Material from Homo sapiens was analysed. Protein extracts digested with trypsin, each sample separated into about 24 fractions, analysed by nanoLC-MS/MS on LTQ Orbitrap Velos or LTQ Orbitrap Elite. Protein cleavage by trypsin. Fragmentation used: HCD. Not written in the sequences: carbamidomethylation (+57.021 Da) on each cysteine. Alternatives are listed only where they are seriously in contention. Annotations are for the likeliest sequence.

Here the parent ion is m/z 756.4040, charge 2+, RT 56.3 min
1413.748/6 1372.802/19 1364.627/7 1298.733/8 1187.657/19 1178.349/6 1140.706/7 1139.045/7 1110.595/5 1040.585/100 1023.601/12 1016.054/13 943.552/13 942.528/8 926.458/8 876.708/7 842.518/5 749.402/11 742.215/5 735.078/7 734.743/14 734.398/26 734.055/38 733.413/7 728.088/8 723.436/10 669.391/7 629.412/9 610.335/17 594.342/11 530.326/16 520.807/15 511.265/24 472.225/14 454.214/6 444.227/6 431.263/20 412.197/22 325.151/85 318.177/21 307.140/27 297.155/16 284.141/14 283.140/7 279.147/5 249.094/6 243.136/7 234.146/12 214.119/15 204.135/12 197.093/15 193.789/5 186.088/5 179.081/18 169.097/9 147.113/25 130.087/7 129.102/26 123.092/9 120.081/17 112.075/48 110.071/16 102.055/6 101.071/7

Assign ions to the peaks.
y9 1040.585 | b3 325.151 | a1 112.075 | b3-H2O 307.140 | y1-H2O 129.102 | y1 147.113 | internal PWQV 511.265 | internal PWQ 412.197 | y3 318.177 | y4 431.263 | y10 1187.657 | b2-H2O 179.081 | internal PWQVV 610.335 | F immonium 120.081 | y5 530.326 | a3 297.155 | b2 197.093 | y9^2 520.807 | b4 472.225 | internal PW 284.141 | y8 943.552 | y2 204.135 | y10^2 594.342 | a2 169.097 | Q immonium 101.071 | y1-NH3 130.087 | b4-H2O 454.214 | a4 444.227 | internal GQ 186.088

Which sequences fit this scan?
[+42.0106]-PGQFPWQVVLNGK (0.99)